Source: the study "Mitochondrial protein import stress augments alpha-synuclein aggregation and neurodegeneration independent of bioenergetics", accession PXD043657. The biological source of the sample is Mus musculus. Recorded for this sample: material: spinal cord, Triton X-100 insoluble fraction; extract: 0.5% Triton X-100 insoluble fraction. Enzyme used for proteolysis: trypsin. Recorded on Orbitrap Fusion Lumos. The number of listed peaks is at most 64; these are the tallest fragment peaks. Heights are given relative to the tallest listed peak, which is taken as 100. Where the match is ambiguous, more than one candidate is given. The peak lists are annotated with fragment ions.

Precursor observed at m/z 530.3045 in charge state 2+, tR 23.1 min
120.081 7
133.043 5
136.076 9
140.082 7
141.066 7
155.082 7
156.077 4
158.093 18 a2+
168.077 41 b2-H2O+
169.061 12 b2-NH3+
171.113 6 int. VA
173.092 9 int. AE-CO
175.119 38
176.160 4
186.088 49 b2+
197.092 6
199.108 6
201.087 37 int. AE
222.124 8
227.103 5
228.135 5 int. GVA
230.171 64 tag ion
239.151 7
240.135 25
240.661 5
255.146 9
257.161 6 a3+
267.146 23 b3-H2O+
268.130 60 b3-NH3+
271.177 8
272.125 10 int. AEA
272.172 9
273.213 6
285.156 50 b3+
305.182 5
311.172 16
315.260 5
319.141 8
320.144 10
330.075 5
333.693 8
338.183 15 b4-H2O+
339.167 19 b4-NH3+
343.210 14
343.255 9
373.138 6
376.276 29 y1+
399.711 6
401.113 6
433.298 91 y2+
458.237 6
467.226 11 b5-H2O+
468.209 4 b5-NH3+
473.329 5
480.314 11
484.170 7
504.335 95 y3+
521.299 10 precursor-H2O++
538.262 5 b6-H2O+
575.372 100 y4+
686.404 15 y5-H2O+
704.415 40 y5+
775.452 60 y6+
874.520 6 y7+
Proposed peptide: QGVAEAAGK(tmt) (confidence 99%)
Modifications: a TMT 6/10/11-plex tag on K9
Calculated monoisotopic mass: 1058.5923 Da
Error: +2.0 ppm
Explained intensity: 74%
Backbone bonds with an ion: 7 of 8
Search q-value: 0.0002
From protein: Alpha-synuclein (Snca, O55042)
Protein positions: 24-32
Taxon: Mus musculus
Measured neutral mass: 1058.594 Da
Order taken from the database: Q1-G2